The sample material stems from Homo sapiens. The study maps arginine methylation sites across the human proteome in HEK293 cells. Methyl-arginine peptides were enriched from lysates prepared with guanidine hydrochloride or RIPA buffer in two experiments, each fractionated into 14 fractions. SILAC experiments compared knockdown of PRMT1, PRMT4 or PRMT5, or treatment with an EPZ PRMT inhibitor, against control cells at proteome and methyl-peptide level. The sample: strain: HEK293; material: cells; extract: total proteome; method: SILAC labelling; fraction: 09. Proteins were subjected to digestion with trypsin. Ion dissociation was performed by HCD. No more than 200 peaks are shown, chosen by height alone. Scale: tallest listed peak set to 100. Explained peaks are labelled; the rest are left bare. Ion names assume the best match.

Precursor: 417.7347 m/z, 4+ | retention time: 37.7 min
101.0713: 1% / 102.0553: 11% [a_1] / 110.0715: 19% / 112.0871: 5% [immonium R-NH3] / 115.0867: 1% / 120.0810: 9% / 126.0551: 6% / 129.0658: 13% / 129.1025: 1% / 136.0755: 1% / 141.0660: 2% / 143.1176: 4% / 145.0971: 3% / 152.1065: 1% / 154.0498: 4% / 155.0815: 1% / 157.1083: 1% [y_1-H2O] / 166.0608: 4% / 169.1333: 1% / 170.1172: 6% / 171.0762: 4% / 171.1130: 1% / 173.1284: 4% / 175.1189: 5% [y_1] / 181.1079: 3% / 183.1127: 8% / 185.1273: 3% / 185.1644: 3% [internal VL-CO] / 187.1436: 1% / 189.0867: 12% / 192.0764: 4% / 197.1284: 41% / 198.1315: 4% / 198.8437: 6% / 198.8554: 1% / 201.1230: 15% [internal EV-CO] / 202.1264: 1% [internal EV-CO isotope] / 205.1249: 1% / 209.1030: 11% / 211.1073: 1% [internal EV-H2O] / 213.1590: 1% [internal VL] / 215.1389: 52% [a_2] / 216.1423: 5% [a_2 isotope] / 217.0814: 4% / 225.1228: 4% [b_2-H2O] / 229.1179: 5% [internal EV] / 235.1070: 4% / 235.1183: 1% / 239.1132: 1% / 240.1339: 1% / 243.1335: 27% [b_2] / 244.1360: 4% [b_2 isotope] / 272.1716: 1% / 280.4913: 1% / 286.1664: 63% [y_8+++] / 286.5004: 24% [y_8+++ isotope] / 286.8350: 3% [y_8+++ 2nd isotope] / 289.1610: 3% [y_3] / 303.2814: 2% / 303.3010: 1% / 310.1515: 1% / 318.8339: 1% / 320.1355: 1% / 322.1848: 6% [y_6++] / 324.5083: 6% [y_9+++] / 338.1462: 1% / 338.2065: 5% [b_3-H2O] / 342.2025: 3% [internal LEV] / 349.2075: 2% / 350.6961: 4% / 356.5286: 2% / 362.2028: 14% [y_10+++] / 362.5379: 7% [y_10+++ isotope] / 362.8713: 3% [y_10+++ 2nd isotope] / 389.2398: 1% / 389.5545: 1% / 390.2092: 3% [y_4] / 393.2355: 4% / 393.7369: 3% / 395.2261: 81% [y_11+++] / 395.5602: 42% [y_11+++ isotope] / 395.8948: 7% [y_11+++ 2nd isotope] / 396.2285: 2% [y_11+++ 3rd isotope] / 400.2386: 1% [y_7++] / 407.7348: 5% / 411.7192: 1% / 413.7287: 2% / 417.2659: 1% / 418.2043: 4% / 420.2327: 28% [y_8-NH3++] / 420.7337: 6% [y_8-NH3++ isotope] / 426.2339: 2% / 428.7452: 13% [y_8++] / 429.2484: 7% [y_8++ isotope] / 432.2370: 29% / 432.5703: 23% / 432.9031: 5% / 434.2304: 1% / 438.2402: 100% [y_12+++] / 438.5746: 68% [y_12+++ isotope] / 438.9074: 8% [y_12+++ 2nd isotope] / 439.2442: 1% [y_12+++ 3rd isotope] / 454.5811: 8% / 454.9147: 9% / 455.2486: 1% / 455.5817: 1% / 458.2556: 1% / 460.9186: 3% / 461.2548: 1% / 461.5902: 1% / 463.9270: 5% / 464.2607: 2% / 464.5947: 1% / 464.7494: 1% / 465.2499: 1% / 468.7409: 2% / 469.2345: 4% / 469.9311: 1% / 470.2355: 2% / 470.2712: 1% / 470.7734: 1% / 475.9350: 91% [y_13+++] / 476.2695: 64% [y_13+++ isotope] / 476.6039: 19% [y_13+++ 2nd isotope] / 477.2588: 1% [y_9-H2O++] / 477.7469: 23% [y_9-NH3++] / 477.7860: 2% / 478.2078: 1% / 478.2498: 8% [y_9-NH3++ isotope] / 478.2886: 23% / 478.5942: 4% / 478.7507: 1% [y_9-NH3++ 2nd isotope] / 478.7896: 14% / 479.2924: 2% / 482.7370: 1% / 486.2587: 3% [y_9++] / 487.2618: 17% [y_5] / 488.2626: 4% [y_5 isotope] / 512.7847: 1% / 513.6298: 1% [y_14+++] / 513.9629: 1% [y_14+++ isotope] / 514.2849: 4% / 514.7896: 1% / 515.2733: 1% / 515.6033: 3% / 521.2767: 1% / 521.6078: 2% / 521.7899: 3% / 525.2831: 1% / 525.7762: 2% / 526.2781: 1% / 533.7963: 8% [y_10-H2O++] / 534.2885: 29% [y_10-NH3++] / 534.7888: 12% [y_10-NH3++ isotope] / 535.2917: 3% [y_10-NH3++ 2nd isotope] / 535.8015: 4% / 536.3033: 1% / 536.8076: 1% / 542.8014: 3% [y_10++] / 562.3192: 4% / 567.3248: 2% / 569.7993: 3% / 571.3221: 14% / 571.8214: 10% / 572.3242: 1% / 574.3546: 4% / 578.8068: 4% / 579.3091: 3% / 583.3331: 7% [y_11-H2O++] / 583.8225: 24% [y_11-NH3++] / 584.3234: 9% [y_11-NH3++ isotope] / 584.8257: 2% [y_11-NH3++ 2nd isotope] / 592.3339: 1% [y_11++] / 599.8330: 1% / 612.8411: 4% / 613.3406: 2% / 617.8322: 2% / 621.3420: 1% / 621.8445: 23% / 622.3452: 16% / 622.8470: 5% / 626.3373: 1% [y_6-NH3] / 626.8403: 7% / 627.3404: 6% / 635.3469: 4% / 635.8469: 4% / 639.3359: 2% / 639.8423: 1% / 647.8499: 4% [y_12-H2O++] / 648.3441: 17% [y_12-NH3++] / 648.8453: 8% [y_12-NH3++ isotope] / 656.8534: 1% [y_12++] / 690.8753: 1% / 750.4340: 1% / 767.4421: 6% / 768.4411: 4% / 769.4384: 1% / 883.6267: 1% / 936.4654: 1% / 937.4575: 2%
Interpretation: EILEVLDGRRPTGGR (0.99)
Mods: none
Monoisotopic mass: 1666.9115 Da
Matched intensity: 65%
Backbone bonds with an ion: 13 of 14
Organism: Homo sapiens
Observed mass: 1666.910 Da
Order not fixed by the main ion series: none